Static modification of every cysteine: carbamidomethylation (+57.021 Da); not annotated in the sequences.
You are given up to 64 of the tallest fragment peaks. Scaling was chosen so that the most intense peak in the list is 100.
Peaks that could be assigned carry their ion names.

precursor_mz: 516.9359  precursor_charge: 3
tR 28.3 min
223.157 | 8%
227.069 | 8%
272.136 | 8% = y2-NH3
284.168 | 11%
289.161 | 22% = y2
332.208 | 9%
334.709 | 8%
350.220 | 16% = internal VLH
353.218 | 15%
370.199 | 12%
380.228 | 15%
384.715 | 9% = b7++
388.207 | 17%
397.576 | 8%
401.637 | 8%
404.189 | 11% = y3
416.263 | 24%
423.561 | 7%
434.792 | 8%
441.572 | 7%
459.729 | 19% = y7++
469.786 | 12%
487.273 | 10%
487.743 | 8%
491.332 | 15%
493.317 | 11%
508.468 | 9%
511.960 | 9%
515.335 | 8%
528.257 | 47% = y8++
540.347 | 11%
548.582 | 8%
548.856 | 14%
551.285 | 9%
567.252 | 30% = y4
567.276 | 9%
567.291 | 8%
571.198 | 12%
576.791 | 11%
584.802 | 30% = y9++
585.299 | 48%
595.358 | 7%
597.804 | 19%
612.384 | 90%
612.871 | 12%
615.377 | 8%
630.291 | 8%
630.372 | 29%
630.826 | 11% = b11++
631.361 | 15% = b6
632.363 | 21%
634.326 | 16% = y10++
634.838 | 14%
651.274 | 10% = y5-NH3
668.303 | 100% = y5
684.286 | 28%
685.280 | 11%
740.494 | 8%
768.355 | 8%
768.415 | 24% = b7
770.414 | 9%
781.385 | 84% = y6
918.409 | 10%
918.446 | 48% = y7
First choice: (pyro)-QGLVLHHLTYDNR
Confidence: 80%
Other possibilities: (pyro)-QGLVLHHITYDNR (confidence 15%)
Neutral mass: 1547.786 Da

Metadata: Sample source (organism): Adineta vaga. Sample details: material: whole animal soluble protein extract. The protease here was trypsin. Analysis was carried out on timsTOF Pro.